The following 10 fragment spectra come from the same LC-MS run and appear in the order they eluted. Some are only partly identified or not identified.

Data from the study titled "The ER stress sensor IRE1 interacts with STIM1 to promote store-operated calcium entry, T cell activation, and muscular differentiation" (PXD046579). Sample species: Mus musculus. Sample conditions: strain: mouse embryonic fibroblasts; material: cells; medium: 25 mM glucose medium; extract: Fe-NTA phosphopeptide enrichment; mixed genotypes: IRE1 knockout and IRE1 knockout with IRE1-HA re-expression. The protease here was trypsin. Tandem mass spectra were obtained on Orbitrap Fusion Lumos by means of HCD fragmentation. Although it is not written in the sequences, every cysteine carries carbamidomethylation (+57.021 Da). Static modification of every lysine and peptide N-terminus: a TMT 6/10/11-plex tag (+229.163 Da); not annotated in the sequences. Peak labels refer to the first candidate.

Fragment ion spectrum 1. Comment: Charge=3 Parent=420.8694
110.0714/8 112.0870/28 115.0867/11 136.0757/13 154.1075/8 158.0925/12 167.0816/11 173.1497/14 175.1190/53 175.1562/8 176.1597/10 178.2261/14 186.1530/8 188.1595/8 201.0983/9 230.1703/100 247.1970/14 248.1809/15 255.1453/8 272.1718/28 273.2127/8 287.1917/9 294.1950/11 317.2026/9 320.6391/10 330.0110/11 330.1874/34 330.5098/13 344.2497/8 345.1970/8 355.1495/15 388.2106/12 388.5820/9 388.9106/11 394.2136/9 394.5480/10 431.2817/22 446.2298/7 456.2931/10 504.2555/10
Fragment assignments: y1 at 175.1190; y2 at 272.1718; b1 at 287.1917; b4(2+) at 330.1874; y1-17 at 158.0925; y2-17 at 255.1453; y4-98 at 504.2555; b6-98(2+) at 446.2298; precursor-98(3+) at 388.2106; immonium R-17 at 112.0870; immonium Y at 136.0757; cleaved tag at 230.1703
Peptide call: GTRDYS(ph)PR
Posterior probability: 0.98
Protein match: Histidine--tRNA ligase, cytoplasmic (Hars1, Q61035)
Precursor neutral mass: 1259.586 Da

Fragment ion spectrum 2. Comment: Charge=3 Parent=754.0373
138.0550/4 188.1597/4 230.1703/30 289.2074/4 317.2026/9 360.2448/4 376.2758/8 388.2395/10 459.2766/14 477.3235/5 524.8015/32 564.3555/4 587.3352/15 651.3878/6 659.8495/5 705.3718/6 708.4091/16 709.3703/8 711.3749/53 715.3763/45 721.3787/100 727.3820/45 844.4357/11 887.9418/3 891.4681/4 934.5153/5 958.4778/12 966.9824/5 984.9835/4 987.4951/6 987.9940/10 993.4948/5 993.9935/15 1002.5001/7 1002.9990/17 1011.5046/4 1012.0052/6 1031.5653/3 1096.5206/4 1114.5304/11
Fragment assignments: y1 at 376.2758; y2 at 477.3235; y3 at 564.3555; y4 at 651.3878; y5 at 708.4091; y8(2+) at 524.8015; b1 at 317.2026; b2 at 388.2395; b3 at 459.2766; b4 at 587.3352; b6 at 844.4357; b7 at 958.4778; y7-17 at 934.5153; y8-17 at 1031.5653; y11-98(2+) at 659.8495; y15-98(2+) at 887.9418; b9-98 at 1114.5304; a1 at 289.2074; a2 at 360.2448; precursor-98(3+) at 721.3787; cleaved tag at 230.1703
Peptide call: SAAQQENSS(ph)PSRGSSTK
Posterior probability: 0.70
Not ruled out: SAAQQENS(ph)SPSRGSSTK - 0.30
Localization is not certain.
Protein match: CDKN2A-interacting protein (Cdkn2aip, Q8BI72)
Precursor neutral mass: 2259.090 Da

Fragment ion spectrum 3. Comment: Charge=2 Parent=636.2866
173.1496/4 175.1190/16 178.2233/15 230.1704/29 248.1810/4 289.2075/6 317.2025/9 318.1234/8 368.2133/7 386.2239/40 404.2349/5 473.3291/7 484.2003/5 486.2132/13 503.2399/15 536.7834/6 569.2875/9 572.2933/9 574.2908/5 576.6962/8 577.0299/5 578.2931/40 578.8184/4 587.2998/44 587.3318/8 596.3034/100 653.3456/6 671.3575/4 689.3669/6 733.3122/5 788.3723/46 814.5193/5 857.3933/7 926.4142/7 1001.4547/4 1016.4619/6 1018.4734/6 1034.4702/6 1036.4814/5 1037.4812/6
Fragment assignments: y1 at 175.1190; y4 at 503.2399; y7 at 788.3723; b1 at 317.2025; b2 at 484.2003; y2-17 at 318.1234; y4-17 at 486.2132; y8-98 at 857.3933; b2-98 at 386.2239; b5-98 at 671.3575; a1 at 289.2075; precursor-98(2+) at 587.2998; cleaved tag at 230.1704
Peptide call: SS(ph)PSTPACR
Posterior probability: 0.98
Protein match: Chromatin assembly factor 1 subunit A (Chaf1a, Q9QWF0)
Precursor neutral mass: 1270.559 Da

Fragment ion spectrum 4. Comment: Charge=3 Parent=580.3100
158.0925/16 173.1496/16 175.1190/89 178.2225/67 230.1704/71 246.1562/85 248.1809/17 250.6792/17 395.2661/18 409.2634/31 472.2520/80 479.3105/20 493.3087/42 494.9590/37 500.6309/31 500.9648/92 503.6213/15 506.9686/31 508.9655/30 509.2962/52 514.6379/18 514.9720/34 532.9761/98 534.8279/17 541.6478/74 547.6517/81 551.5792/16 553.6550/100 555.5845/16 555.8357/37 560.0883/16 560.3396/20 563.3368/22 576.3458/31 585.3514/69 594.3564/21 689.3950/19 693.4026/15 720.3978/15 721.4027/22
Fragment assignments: y1 at 175.1190; y2 at 246.1562; y4 at 472.2520; b3(2+) at 409.2634; b5(2+) at 493.3087; y1-17 at 158.0925; b6-98(2+) at 534.8279; b7-98(2+) at 585.3514; precursor-98(3+) at 547.6517; cleaved tag at 230.1704
Peptide call: EKTPAT(ph)TPEAR
Posterior probability: 0.50
Not ruled out: EKTPATT(ph)PEAR - 0.45
Localization is not certain.
Protein match: THO complex subunit 2 (Thoc2, B1AZI6)
Precursor neutral mass: 1737.908 Da

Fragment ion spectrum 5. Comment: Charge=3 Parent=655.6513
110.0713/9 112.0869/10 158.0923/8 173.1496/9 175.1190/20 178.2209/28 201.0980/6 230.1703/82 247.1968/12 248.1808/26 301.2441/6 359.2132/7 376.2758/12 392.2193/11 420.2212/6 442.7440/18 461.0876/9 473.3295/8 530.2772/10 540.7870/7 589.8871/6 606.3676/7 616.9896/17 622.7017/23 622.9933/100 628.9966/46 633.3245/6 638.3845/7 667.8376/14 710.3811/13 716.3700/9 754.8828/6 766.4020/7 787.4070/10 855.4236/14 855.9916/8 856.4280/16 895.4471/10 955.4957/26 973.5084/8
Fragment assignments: y1 at 175.1190; y4 at 420.2212; b1 at 359.2132; b3 at 530.2772; b5(2+) at 392.2193; b8(2+) at 540.7870; b11(2+) at 633.3245; y1-17 at 158.0923; y8-98 at 716.3700; y9-98 at 787.4070; y11-98 at 955.4957; y16-98(2+) at 754.8828; b5-17 at 766.4020; b6-17 at 895.4471; b12-98(2+) at 667.8376; precursor-98(3+) at 622.9933; immonium R-17 at 112.0869; cleaved tag at 230.1703
Peptide call: ENGPREPAAGGS(ph)LSGTR
Posterior probability: 0.98
Protein match: TBC1 domain family member 10A (Tbc1d10a, P58802)
Precursor neutral mass: 1963.932 Da

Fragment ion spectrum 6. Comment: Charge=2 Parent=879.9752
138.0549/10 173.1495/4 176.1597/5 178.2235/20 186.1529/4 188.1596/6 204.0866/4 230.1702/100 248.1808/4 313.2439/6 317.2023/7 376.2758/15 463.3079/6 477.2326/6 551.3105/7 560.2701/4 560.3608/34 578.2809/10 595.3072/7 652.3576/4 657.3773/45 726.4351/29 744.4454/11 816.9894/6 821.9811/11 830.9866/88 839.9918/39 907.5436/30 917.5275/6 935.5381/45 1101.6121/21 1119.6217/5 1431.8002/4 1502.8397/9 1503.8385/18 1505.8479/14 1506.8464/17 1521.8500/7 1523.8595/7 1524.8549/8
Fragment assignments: y1 at 376.2758; y2 at 463.3079; y3 at 560.3608; b1 at 317.2023; b2 at 477.2326; b3 at 578.2809; b4 at 935.5381; y5-98 at 726.4351; b3-18 at 560.2701; b4-18 at 917.5275; b6-98 at 1101.6121; b6-98(2+) at 551.3105; a4 at 907.5436; precursor-98(2+) at 830.9866; cleaved tag at 230.1702
Peptide call: SCTKPS(ph)PSK
Posterior probability: 0.99
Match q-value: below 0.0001
Protein match: Anillin (Anln, Q8K298)
Precursor neutral mass: 1757.936 Da

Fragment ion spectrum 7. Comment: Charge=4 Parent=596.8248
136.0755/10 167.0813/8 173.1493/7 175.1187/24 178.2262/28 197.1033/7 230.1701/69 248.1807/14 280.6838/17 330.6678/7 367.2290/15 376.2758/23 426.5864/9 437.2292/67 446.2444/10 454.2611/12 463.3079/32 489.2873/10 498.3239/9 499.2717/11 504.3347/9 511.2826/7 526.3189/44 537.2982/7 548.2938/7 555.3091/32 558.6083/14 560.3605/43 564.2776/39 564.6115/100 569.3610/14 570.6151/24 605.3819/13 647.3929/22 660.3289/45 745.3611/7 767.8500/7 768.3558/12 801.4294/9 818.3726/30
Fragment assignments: y1 at 376.2758; y2 at 463.3079; y3 at 560.3605; y3(2+) at 280.6838; y4 at 647.3929; b1 at 367.2290; b2 at 454.2611; b3 at 555.3091; b3-18 at 537.2982; immonium Y at 136.0755; cleaved tag at 230.1701
Peptide call: HSTPS(ph)PTKYSLSPSK
Posterior probability: 0.55
Not ruled out: HSTPSPTKYS(ph)LSPSK - 0.20; HSTPSPTKY(ph)SLSPSK - 0.15; HSTPSPT(ph)KYSLSPSK - 0.05
Localization is not certain.
Protein match: E3 SUMO-protein ligase RanBP2 (Ranbp2, Q9ERU9)
Precursor neutral mass: 2383.270 Da

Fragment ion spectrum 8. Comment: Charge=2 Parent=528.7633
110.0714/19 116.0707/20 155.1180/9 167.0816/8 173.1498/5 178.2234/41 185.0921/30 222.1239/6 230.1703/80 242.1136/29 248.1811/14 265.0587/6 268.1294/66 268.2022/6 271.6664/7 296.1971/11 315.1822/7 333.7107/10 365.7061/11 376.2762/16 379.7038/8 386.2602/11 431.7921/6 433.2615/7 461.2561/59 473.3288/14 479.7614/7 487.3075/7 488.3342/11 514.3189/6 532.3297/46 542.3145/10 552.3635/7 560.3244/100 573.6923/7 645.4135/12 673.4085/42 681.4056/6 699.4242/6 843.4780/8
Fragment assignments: y1 at 116.0707; b3 at 461.2561; b4 at 560.3244; b5 at 673.4085; y2-98 at 185.0921; y2-18 at 265.0587; b4-18 at 542.3145; b7-98 at 843.4780; a3 at 433.2615; a4 at 532.3297; a5 at 645.4135; cleaved tag at 230.1703
Peptide call: SGSVLTS(ph)P
Posterior probability: 0.98
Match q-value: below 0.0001
Protein match: Protein FAM76B (Fam76b, Q80XP8)
Precursor neutral mass: 1055.512 Da

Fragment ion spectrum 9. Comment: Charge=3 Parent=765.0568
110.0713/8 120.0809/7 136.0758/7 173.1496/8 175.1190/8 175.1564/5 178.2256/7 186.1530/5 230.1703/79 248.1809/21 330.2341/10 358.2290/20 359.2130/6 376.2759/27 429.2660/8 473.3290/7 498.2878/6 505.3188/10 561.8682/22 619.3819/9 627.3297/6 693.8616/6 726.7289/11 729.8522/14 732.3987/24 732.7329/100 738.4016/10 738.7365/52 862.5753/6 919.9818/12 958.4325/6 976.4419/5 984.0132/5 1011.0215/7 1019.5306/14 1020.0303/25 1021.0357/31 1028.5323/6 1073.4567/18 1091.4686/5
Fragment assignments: y1 at 376.2759; y2 at 505.3188; y3 at 862.5753; y5(2+) at 561.8682; y6(2+) at 619.3819; b1 at 358.2290; b2 at 429.2660; b3-98 at 498.2878; b4-98 at 627.3297; b7-98 at 958.4325; b8-98 at 1073.4567; a1 at 330.2341; precursor-98(3+) at 732.3987; immonium F at 120.0809; cleaved tag at 230.1703
Peptide call: QAS(ph)ESEDDFIKEK
Posterior probability: 0.85
Not ruled out: QASES(ph)EDDFIKEK - 0.10
Localization is not certain.
Protein match: Ubinuclein-1 (Ubn1, Q4G0F8)
Precursor neutral mass: 2292.149 Da

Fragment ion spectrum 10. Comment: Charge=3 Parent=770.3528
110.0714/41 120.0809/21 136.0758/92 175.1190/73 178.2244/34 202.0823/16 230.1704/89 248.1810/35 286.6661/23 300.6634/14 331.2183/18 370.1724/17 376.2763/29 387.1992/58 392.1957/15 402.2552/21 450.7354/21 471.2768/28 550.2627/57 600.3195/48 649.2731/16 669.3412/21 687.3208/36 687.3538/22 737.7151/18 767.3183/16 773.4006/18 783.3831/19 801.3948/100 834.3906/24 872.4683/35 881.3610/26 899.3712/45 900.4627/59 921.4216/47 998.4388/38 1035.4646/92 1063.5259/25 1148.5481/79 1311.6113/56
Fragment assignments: y1 at 175.1190; y3 at 387.1992; y4 at 550.2627; y5 at 687.3208; y6 at 834.3906; y7 at 921.4216; y8 at 1035.4646; y9 at 1148.5481; y10 at 1311.6113; b1 at 331.2183; b2 at 402.2552; b6 at 899.3712; b7 at 998.4388; y3-17 at 370.1724; b3-98 at 471.2768; b4-98 at 600.3195; b5-98 at 687.3538; b5-18 at 767.3183; b6-98 at 801.3948; b6-18 at 881.3610; b7-98 at 900.4627; b8-98 at 1063.5259; int SN at 202.0823; immonium H at 110.0714; immonium F at 120.0809; immonium Y at 136.0758; cleaved tag at 230.1704
Peptide call: TAS(ph)ESNVYLNSFHYPDR
Posterior probability: 0.99
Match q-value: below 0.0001
Protein match: Pleckstrin homology-like domain family B member 2 (Phldb2, Q8K1N2)
Precursor neutral mass: 2308.037 Da